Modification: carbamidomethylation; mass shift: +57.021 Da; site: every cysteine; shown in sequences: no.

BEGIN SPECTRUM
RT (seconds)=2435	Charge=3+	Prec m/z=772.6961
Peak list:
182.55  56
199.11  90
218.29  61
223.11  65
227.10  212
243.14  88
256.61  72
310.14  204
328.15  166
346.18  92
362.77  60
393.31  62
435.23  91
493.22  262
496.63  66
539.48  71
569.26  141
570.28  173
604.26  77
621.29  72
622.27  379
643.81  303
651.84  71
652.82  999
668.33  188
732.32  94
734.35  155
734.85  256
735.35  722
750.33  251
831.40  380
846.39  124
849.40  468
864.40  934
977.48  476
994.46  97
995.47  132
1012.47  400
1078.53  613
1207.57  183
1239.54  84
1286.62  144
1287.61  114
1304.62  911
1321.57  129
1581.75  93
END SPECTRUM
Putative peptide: YSLAEGEVYPETLEIECWK 0.99
Mods: only the fixed ones | Elemental formula: C105H154N22O35S | Precursor mass error: -0.1 ppm | Explained intensity: 89% | Bond coverage: 12 of 18 | Source protein: 3-phenylpropionate/cinnamic acid dioxygenase ferredoxin subunit (hcaC, A0A0D8FYA2) | Position in protein: 46-64 | Taxon: Ferrimicrobium acidiphilum | Precursor neutral mass: 2315.066 Da | Residues the ladder does not order: Y1-A4, E5-G6, C17-K19
Fragment annotation: y3 (493.22); y4 (622.27); y5 (735.35); y6 (864.40); y7 (977.48); y8 (1078.53); y9 (1207.57); y10 (1304.62); y10++ (652.82); y11++ (734.35); b4 (435.23); b6 (621.29); b7 (750.33); b8 (849.40); b9 (1012.47); b14 (1581.75); y4-H2O (604.26); y6-H2O (846.39); y10-H2O (1286.62); y10-NH3 (1287.61); y10-H2O++ (643.81); b3-H2O (346.18); b7-H2O (732.32); b8-H2O (831.40); b9-H2O (994.46); a2 (223.11); int PE-CO (199.11); int PE (227.10); int LE (243.14); int PET-H2O (310.14); int PET (328.15); int PETLE (570.28); y11++ isotope (734.85)

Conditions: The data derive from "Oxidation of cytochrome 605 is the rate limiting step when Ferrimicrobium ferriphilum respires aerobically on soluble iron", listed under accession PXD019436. The sample was taken from Ferrimicrobium acidiphilum DSM 19497. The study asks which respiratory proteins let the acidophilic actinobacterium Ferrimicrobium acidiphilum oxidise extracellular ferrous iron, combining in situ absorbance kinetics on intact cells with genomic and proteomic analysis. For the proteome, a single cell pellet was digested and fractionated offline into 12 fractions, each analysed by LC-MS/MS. Recorded for this sample: strain: DSM 19497; material: cells. Cleavage enzyme: trypsin. How were the spectra acquired? On Orbitrap Fusion, using HCD.